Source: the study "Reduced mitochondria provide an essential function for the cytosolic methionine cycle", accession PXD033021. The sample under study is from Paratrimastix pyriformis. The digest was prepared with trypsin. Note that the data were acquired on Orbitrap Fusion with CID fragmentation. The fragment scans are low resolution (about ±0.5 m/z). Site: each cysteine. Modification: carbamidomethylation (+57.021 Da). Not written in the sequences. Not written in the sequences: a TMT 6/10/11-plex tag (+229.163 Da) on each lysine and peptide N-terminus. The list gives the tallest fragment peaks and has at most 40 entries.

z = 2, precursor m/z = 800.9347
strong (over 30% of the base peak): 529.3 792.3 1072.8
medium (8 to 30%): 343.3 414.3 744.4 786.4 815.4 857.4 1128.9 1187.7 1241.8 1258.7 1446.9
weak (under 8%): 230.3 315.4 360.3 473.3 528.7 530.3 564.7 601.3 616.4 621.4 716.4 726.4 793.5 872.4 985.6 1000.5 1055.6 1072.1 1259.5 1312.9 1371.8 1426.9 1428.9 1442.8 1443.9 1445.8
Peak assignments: 360.3 = y3+; 473.3 = y4+; 601.3 = y5+; 786.4 = y7+; 857.4 = y8+; 985.6 = y9+; 1072.8 = y10+; 1187.7 = y11+; 1258.7 = y12+; 343.3 = b1+; 414.3 = b2+; 529.3 = b3+; 616.4 = b4+; 744.4 = b5+; 815.4 = b6+; 872.4 = b7+; 1000.5 = b8+; 1128.9 = b9+; 1241.8 = b10+; 1312.9 = b11+; 1426.9 = b12+; 1055.6 = y10-NH3+; 726.4 = b5-H2O+; 315.4 = a1+; 716.4 = a5+; 792.3 = prec-H2O++; 530.3 = b3+ 13C; 1259.5 = y12+ 13C
Plausible peptides:
- LADSQAGQQLANR (secure, 99%)
Modified residues: only the fixed ones; Calculated monoisotopic mass: 1599.8532 Da; Mass error: +1.0 ppm; Bonds covered: 12 of 12; From protein: Hyaluronan/mRNA-binding protein domain-containing protein (PAPYR_10430, A0ABQ8U5Z8); Residues: 215-227; Specificity: one end was not made by the enzyme; Order not fixed by the main ion series: none